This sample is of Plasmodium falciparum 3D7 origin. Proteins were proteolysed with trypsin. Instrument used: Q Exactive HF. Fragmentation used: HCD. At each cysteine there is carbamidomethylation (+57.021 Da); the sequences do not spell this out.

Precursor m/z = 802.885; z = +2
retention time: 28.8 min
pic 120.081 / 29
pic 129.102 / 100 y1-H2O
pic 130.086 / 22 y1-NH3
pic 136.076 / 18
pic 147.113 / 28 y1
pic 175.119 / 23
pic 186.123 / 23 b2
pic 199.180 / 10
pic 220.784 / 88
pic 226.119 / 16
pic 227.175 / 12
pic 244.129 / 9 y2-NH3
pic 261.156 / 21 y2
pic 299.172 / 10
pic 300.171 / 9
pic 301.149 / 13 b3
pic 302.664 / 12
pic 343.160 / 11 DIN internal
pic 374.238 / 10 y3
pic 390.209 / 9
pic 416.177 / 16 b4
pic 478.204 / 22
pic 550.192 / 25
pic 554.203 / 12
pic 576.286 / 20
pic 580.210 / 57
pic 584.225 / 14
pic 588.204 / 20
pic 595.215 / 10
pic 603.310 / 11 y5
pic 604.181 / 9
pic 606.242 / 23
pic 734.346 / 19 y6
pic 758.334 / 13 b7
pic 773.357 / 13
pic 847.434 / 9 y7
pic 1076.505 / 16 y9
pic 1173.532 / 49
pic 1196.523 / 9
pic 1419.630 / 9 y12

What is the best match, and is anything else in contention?
GKDDINDIMNDLNK
Match confidence: 99%

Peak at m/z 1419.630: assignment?
m/z: 1419.630 | Ion: y12 | Description: the last 12 residues (DDINDIMNDLNK), charge 1+

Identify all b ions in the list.
b2, b3, b4 and b7.